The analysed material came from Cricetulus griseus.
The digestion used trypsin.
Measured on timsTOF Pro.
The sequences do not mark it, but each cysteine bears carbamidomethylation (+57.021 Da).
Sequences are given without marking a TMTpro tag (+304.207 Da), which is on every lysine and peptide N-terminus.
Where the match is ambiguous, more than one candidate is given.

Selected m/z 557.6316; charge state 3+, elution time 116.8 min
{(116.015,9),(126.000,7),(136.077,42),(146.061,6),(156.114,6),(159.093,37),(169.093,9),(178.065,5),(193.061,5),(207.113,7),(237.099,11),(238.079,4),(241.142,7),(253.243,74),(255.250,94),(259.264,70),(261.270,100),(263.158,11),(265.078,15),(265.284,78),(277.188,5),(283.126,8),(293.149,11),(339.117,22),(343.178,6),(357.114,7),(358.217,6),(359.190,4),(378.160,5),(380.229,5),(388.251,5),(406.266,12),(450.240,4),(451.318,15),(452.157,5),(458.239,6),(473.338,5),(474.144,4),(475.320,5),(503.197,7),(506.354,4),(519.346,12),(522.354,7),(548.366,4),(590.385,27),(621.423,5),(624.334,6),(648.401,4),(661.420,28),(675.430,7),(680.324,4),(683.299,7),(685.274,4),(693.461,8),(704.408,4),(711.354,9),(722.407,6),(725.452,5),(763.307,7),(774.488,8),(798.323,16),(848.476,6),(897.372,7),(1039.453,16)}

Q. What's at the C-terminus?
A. Residue: arginine (R).

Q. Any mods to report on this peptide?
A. No modifications to list.

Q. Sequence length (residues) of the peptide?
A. The peptide has 12 residues.

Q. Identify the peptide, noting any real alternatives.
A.
* TLAALVDYCQGR [0.99]

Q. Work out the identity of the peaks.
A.
| m/z | ion |
|---|---|
| 136.077 | imm. Y |
| 661.420 | b4+ |
| 590.385 | b3+ |
| 798.323 | y6+ |
| 406.266 | b1+ |
| 519.346 | b2+ |
| 683.299 | y5+ |
| 503.197 | y4-NH3+ |
| 897.372 | y7+ |
| 343.178 | y3-NH3+ |

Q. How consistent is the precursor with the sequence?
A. Calculation gives m/z 557.6334, hence an error of -3.1 ppm.